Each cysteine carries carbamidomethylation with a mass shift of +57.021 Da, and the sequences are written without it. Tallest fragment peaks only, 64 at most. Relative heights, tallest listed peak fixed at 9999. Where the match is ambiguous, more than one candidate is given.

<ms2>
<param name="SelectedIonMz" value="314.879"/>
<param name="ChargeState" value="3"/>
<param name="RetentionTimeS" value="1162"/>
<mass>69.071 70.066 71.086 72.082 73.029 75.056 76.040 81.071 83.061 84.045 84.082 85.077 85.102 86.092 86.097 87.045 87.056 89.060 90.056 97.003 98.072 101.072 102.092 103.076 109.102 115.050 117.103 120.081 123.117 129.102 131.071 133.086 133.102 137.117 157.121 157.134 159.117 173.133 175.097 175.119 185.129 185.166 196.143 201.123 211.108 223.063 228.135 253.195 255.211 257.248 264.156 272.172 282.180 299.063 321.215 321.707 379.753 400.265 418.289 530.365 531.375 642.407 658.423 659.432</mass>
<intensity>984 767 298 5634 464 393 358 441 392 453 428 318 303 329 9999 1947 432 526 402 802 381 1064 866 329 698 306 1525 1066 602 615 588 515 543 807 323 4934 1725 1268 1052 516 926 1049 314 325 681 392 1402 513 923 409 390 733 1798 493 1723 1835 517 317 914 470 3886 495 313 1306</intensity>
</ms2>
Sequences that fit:
* AIVQLK(+8.01)PR(+10.01) - 99%
Formula: C30[13C]12H77N7[15N]6O10 | Explained intensity: 53% | Cleavages seen: 6 of 7 | Protein: Plectin (Plec, Q9QXS1) | Position in protein: 935-942 | Neutral mass: 941.615 Da
Fragment matches:
70.066 → imm. P
72.082 → imm. V
84.045 → imm. Q-NH3
86.097 → imm. L/I
101.072 → imm. Q
157.134 → a2
185.129 → b2
228.135 → int. VQ
282.180 → y2
321.707 → y5-NH3²⁺
379.753 → b7²⁺
418.289 → y3
531.375 → y4
642.407 → y5-NH3
659.432 → y5

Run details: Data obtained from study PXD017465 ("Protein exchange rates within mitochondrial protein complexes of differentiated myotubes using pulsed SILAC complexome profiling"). The sample was sourced from Mus musculus. Sample conditions: strain: C2C12; material: differentiated myotubes, mitochondrial fraction; treatment: pulsed SILAC heavy arginine and lysine; time: 7 hours labelling. For digestion, trypsin was used. Instrument used: Q Exactive. Fragmentation used: HCD.